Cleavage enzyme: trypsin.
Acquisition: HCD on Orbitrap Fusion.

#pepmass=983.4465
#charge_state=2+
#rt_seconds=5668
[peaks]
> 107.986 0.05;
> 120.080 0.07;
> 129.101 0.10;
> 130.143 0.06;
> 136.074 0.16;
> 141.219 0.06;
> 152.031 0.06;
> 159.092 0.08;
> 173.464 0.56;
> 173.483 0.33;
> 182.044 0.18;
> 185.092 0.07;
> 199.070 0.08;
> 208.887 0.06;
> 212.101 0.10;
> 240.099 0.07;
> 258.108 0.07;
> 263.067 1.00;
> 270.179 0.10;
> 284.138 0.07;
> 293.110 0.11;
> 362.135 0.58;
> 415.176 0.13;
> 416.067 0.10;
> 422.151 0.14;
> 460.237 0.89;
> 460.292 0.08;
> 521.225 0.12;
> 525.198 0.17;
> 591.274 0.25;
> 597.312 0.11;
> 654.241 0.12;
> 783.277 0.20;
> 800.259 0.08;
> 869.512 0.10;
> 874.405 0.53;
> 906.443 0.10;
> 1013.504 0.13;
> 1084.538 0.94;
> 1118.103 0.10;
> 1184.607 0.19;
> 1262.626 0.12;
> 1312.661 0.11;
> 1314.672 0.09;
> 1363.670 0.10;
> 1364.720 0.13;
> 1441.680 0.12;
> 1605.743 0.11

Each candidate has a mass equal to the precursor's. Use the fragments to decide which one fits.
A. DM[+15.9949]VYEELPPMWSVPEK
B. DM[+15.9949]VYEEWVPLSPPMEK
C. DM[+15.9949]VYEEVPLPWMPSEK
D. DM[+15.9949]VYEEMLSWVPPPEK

Answer: C (DM[+15.9949]VYEEVPLPWMPSEK). b and y ion matches: 7 for A, 7 for B, 11 for C and 7 for D.

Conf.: fairly confident
Peak annotations: 129.101 (y1-H2O), 136.074 (Imm-Y), 159.092 (Imm-W), 185.092 (int PS), 199.070 (b2-CH4SO), 263.067 (b2), 284.138 (int PW), 293.110 (int YE), 362.135 (b3), 415.176 (int PWM), 422.151 (int YEE), 460.237 (y4), 525.198 (b4), 591.274 (y5), 654.241 (b5), 783.277 (b6), 874.405 (y7), 1084.538 (y9), 1312.661 (y11), 1441.680 (y12)